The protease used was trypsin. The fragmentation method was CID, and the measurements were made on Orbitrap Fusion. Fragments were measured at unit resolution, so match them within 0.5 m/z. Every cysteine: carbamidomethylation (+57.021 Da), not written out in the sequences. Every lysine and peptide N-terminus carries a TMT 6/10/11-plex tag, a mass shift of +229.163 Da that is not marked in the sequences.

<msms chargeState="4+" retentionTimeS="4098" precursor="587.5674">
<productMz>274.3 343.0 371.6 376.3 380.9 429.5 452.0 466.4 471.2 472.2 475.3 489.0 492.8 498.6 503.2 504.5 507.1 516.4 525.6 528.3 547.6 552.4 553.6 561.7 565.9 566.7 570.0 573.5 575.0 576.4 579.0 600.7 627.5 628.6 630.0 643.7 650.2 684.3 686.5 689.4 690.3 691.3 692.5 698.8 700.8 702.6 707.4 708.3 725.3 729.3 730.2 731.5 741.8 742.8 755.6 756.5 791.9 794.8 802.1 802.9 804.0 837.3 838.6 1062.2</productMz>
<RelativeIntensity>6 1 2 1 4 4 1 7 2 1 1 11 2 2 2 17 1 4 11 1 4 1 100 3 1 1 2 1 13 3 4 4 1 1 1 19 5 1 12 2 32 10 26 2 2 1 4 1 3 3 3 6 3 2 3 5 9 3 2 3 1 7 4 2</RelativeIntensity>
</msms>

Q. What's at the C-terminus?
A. Arginine, symbol R.

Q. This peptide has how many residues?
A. Length: 16 residues.

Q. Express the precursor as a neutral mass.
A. In daltons, 2346.240, from (m/z − 1.00728) × 4.

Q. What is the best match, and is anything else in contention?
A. TMLDFPQHVSSDKEVR 99%

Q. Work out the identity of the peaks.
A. 274.3: y2 | 380.9: y4²⁺ | 504.5: y11³⁺ | 525.6: y7²⁺ | 553.6: y12³⁺ | 575.0: y8²⁺ or b3 | 643.7: y9²⁺ | 690.3: b4 | 691.3: b4 isotope | 707.4: y10²⁺ | 837.3: b5

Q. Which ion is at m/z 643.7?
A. The peak at m/z 643.7 belongs to y9²⁺, i.e. the last 9 residues (HVSSDKEVR), charge 2+.

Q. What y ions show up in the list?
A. y2, y4, y7, y9, y10, y11 and y12.

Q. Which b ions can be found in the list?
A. b4 and b5.

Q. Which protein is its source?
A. Neurolysin, mitochondrial (NLN, Q9BYT8), residues 104 to 119.